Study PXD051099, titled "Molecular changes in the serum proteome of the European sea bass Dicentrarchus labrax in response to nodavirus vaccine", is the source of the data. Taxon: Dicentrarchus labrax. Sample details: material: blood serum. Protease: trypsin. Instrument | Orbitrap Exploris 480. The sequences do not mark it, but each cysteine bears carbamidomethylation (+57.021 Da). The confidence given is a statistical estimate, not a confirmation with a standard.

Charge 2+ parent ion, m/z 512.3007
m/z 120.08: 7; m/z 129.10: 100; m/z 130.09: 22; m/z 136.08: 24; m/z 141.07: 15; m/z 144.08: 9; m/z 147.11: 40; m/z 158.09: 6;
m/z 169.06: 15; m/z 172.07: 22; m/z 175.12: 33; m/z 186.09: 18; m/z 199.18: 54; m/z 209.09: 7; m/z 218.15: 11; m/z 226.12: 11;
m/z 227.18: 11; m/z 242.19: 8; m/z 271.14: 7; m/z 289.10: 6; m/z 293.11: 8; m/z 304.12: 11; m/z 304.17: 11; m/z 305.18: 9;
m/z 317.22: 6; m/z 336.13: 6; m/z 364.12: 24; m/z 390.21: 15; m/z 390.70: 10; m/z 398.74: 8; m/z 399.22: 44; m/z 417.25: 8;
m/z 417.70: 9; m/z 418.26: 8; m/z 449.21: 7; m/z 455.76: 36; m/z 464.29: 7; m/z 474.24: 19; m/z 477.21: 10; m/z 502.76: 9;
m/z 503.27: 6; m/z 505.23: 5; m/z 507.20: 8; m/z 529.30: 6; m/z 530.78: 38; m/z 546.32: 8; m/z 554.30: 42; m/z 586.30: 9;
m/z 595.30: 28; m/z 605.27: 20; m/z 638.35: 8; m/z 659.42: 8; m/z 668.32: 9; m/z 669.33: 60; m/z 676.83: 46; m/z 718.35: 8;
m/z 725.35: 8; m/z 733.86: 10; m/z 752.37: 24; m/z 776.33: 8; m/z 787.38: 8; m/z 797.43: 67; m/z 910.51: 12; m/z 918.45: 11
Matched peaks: {"y1-NH3": 158.09, "y1": 175.12, "a2": 199.18, "b2": 227.18, "y6-H2O++": 390.21, "y6-NH3++": 390.70, "y6++": 399.22, "y3": 417.25, "y7++": 455.76, "y4": 554.30, "y5": 669.33, "y6": 797.43, "y7": 910.51}
Peptide: LLKDHLER, 0.99
Modifications: none
Molecular formula: C45H78N14O13
Theoretical neutral mass: 1022.5873 Da
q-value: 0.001
Protein: C3/C5 convertase (LOC127363596, A0A8C4EH92)
Observed mass: 1022.587 Da
Peptide ends: one end was not made by the enzyme